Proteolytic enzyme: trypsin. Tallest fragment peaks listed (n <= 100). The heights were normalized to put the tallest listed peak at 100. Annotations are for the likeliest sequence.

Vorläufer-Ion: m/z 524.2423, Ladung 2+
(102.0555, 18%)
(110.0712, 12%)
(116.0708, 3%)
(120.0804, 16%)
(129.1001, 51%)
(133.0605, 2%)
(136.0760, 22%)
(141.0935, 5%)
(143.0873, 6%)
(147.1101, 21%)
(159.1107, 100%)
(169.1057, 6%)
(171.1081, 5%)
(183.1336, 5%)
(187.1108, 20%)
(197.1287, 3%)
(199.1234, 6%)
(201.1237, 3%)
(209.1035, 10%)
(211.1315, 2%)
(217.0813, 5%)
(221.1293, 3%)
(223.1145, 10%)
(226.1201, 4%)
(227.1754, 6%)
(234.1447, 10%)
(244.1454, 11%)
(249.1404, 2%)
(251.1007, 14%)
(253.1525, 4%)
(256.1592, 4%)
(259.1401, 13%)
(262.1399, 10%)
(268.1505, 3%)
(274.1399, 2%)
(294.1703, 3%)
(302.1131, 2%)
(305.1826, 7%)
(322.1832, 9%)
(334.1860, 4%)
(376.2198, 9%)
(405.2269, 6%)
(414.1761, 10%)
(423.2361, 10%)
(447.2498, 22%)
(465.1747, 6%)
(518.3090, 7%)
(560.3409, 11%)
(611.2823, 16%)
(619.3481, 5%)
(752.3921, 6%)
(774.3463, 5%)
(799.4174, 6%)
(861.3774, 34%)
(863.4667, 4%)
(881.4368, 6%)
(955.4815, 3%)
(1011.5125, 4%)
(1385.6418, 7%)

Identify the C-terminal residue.
Lysine, written K.

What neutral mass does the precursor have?
1046.470 Da [(m/z − 1.00728) × 2].

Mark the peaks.
136.0760 [Imm-Y]; 159.1107 [a2]; 187.1108 [b2]; 262.1399 [y2]; 274.1399 [b3]; 465.1747 [internal YWD]; 611.2823 [y4]; 774.3463 [y5]; 861.3774 [y6]

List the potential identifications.
SVSYYWDK
Posterior probability: 0.98

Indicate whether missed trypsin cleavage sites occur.
The peptide contains none.

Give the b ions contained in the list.
b2 and b3.

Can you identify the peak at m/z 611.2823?
m/z 611.2823 is assigned as y4, that is, the last 4 residues (YWDK), charge 1+.